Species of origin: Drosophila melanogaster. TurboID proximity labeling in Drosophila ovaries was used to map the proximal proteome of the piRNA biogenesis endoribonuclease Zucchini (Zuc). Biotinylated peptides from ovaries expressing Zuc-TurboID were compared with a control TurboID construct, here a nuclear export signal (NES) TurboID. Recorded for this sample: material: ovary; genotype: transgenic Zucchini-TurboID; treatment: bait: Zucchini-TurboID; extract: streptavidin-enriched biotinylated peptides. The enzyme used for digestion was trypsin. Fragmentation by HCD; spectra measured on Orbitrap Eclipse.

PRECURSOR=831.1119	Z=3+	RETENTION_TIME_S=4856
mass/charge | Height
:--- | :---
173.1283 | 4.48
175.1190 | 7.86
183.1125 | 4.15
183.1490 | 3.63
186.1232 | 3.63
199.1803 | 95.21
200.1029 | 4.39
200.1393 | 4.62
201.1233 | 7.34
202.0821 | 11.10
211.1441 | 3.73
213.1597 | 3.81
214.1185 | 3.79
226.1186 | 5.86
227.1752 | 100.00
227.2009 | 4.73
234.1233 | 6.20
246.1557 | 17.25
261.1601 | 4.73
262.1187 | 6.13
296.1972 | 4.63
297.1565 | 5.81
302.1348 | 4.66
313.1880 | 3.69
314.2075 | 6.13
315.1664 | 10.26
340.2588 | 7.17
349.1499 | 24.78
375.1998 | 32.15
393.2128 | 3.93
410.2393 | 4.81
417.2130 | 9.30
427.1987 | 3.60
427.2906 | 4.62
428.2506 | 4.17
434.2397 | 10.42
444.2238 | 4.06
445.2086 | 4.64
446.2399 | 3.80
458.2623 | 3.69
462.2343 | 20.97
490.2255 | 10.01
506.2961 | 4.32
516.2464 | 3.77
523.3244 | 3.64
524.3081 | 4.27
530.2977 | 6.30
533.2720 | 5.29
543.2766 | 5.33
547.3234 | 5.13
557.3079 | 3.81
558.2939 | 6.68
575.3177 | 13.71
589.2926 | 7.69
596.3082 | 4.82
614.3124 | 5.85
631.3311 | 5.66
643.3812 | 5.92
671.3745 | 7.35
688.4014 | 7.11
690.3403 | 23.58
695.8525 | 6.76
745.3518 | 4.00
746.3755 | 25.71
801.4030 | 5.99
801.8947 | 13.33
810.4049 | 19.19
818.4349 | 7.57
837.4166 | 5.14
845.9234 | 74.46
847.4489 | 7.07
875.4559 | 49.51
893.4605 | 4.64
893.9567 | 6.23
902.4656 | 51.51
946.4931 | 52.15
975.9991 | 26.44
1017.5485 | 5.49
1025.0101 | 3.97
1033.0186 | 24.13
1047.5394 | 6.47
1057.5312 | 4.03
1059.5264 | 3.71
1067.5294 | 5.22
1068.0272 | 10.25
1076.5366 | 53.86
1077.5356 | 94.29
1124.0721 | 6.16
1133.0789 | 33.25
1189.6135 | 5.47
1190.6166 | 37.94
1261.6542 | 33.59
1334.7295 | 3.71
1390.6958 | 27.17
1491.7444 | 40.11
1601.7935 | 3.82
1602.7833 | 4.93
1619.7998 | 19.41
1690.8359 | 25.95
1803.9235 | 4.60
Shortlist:
1. ILLSNFLAQTEALMAGKTVDEAR | 0.99
Mods: none | Elemental formula: C109H183N29O35S | Theoretical neutral mass: 2490.3152 Da | Precursor mass error: -0.5 ppm | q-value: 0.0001 | Protein match: Glucose-6-phosphate isomerase (Pgi, P52029) | Precursor neutral mass: 2490.314 Da | Order not shown by the fragments: none
Matched peaks:
mz,ion
173.1283,int(LS-CO)
175.1190,y1
183.1125,int(LS-H2O)
186.1232,int(GK)
199.1803,a2
200.1029,int(AQ)
201.1233,int(LS)
202.0821,int(SN)
227.1752,b2
234.1233,int(NF-CO)
246.1557,y2
261.1601,int(FL)
262.1187,int(NF)
296.1972,int(LLS-H2O)
297.1565,int(LSN-H2O)
302.1348,int(TEA)
313.1880,int(LAQ)
314.2075,int(LLS)
315.1664,int(LSN)
340.2588,b3
349.1499,int(SNF)
375.1998,y3
427.2906,b4
428.2506,int(LLSN)
445.2086,int(EALM)
446.2399,int(NFLA)
462.2343,int(LSNF)
490.2255,y4
523.3244,b5-H2O
524.3081,b5-NH3
589.2926,y5
631.3311,y12 2+
671.3745,b6-NH3
688.4014,b6
690.3403,y6
695.8525,y13 2+
746.3755,y14 2+
801.4030,y7-NH3
801.8947,y15-NH3 2+
810.4049,y15 2+
818.4349,y7
837.4166,y16-NH3 2+
845.9234,y16 2+
875.4559,y8
893.4605,y17-H2O 2+
893.9567,y17-NH3 2+
902.4656,y17 2+
946.4931,y9
975.9991,y18 2+
1033.0186,y19 2+
1059.5264,y10-H2O
1067.5294,y20-H2O 2+
1068.0272,y20-NH3 2+
1076.5366,y20 2+
1077.5356,y10
1124.0721,y21-H2O 2+
1133.0789,y21 2+
1189.6135,y22 2+
1190.6166,y11
1261.6542,y12
1390.6958,y13
1491.7444,y14
1601.7935,y15-H2O
1602.7833,y15-NH3
1619.7998,y15
1690.8359,y16
1803.9235,y17